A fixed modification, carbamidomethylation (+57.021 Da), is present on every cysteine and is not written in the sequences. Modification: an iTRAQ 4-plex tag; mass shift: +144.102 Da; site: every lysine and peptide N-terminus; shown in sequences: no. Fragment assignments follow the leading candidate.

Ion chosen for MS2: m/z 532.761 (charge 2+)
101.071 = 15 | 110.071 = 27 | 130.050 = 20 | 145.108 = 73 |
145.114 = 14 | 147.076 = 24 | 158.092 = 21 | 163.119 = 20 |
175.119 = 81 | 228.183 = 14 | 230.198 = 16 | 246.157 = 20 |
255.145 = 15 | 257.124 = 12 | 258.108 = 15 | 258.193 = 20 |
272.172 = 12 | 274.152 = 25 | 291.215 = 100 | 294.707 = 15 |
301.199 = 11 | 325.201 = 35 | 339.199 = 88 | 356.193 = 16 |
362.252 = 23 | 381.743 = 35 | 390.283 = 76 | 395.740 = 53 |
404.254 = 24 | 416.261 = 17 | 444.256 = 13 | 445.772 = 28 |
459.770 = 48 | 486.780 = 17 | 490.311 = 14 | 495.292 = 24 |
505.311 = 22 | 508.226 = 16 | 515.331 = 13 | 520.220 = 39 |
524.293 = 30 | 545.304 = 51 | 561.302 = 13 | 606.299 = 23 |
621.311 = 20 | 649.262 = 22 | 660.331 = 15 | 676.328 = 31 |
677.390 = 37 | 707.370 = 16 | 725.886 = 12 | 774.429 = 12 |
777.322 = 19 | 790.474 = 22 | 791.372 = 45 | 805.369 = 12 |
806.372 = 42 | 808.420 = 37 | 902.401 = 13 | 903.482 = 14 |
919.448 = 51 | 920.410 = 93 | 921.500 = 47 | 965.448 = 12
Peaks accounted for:
175.12: y1+
416.26: y3+
545.30: y4+
660.33: y5+
791.37: y6+
274.15: b1+
520.22: b3+
649.26: b4+
777.32: b5+
158.09: y1-NH3+
246.16: a1+
101.07: Q immonium
145.11: whole tag
Top hit: EMDEQIR
Probability correct: 0.99
Also possible: none
Formula: C40[13C]3H73N12[15N]O16S | Explained intensity: 24% | Cleavages seen: 6 of 6 | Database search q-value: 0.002

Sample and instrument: The specimen is from Mus musculus. The digest was prepared with trypsin. Run on Q Exactive.